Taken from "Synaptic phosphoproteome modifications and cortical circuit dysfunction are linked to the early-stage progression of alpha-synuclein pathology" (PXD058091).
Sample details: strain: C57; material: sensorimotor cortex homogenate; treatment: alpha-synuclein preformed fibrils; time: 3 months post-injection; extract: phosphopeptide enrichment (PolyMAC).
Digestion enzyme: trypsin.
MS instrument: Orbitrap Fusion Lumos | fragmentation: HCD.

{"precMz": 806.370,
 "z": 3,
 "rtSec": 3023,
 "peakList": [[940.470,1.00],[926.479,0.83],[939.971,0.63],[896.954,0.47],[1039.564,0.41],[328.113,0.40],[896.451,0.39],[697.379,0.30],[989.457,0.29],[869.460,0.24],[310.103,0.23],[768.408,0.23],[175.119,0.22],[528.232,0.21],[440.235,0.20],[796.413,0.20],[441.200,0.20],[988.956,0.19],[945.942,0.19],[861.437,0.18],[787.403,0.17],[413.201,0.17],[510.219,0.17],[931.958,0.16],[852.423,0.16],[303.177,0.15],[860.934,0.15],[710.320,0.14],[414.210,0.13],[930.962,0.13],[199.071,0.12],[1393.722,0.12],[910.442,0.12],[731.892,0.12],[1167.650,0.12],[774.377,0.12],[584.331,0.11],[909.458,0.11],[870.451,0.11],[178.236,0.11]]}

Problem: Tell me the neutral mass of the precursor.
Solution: First m/z − 1.00728, then × 3: 2416.088 Da.

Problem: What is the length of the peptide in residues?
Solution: 21 residues.

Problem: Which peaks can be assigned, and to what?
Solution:
y1 +R: 175.119
y2 +Q: 303.177
y3 +H: 440.235
y6 +SQL: 768.408
y7 +T: 869.460
y8 +G: 926.479
y9 +L: 1039.564
y10 +K: 1167.650
y10^2: 584.331
y12^2 +PE: 697.379
y17^2: 988.956
b2 +[-17.0265]-QS: 199.071
b3 +E: 328.113
b4 +L: 441.200
b5 +S: 528.232
y7-NH3: 852.423
y8-NH3: 909.458
y13-H3PO4^2: 731.892
y14-H3PO4^2: 796.413
y15-H3PO4^2: 860.934
y16-H3PO4^2: 896.451
y17-H3PO4^2: 939.971
b3-H2O: 310.103
b5-H2O: 510.219
a4: 413.201
y15-H3PO4^2 M+1: 861.437
y16-H3PO4^2 M+1: 896.954
y17-H3PO4^2 M+1: 940.470
y17^2 M+1: 989.457

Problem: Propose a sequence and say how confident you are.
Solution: [-17.0265]-QSELSAEES[+79.9663]PEKLGTSQLHQR (confidence 99%)

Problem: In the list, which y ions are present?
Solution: y1, y2, y3, y6, y7, y8, y9, y10, y12 and y17.

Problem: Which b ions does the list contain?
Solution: b2, b3, b4 and b5.